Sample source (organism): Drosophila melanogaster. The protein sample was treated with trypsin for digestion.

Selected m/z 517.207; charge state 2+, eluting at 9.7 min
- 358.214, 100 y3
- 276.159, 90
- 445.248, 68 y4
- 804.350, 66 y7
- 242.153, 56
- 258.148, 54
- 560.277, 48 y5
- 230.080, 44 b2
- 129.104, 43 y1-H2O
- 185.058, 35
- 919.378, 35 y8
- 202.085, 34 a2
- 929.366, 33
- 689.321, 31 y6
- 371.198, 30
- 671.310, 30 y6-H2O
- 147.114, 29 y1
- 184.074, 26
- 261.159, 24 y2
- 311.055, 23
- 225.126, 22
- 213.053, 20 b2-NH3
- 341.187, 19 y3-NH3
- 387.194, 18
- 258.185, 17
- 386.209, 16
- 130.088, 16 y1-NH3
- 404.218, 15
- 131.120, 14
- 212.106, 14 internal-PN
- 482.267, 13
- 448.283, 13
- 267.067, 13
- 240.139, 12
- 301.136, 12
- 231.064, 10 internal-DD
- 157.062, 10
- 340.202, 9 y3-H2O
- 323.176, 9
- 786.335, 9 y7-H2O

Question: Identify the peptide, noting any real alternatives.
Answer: NDDEDSPNK
Reliability: 99%

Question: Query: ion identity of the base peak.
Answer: The peak at m/z 358.214 is assigned to y3, which represents the last 3 residues (PNK), charge 1+.

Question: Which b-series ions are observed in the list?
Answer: b2.

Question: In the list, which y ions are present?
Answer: y1, y2, y3, y4, y5, y6, y7 and y8.